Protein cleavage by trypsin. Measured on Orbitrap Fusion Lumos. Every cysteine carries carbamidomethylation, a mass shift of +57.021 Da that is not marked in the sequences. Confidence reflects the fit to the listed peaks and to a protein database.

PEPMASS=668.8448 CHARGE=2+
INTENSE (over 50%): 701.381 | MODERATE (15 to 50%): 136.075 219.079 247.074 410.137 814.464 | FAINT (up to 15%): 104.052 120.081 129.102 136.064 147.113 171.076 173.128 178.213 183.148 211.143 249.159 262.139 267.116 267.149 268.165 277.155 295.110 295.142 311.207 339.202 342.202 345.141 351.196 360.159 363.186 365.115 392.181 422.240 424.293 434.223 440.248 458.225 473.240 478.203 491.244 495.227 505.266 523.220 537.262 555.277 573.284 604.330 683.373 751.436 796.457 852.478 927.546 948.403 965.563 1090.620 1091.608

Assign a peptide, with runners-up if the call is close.
DMYLIPLGATDK
Match confidence: 0.99

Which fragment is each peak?
y7+ = 701.38, b3+ = 410.14, b2+ = 247.07, Y immonium = 136.08, y8+ = 814.46, a2+ = 219.08, y9+ = 927.55, y5+ = 491.24, b4+ = 523.22, internal-YL = 277.16, internal-PLGATD = 555.28, internal-YL-CO = 249.16, y7-H2O+ = 683.37, y6+ = 604.33, y3+ = 363.19, y10+ = 1090.62, internal-PLGA = 339.20, internal-IP-CO = 183.15, internal-PLG = 268.17, internal-IP = 211.14, internal-PLGAT = 440.25, y7++ = 351.20, y4+ = 434.22, y2+ = 262.14, y1-H2O+ = 129.10, y1+ = 147.11, y5-H2O+ = 473.24, internal-MY-CO = 267.12, internal-MY = 295.11, y8-H2O+ = 796.46, a4+ = 495.23, internal-GATD = 345.14, M immonium = 104.05

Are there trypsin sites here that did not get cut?
The peptide contains none.